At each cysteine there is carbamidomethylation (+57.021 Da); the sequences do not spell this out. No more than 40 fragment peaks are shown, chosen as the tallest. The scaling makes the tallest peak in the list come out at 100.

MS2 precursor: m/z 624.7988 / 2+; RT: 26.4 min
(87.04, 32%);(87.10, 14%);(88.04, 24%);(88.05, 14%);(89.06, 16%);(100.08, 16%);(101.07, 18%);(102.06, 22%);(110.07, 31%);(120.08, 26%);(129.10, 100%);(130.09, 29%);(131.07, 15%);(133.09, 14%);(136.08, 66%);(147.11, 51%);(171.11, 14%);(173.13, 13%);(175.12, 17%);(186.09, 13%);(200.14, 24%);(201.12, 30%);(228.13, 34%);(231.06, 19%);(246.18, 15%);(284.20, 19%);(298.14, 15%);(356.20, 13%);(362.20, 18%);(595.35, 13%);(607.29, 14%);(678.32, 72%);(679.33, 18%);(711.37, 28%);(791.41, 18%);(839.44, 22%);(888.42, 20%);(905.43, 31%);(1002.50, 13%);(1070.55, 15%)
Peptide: DDINIANMTNK
Chance of being right: 0.99
Competing matches: n/a
Formula: C50H85N15O20S; Calculated monoisotopic mass: 1247.5816 Da; Share of listed intensity explained: 37%; Bond coverage: 6 of 10; Species: Pseudoramibacter alactolyticus; Precursor neutral mass: 1247.583 Da; Order not fixed by the main ion series: I3-N4, N7-M8, T9-N10
Annotation: 147.11 y1; 362.20 y3; 607.29 y5; 678.32 y6; 791.41 y7; 231.06 b2; 129.10 y1-H2O; 130.09 y1-NH3; 888.42 y8-NH3; 88.04 a1

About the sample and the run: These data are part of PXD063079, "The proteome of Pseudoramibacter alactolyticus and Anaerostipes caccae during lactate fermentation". The study's record names Anaerostipes caccae and Pseudoramibacter alactolyticus. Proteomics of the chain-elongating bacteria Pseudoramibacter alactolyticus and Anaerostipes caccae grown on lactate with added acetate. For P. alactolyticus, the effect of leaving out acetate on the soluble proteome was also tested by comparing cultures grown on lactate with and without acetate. Recorded for this sample: material: cells; time: mid-exponential phase. The proteins were cleaved with trypsin. MS2 spectra: HCD, acquired on Q Exactive.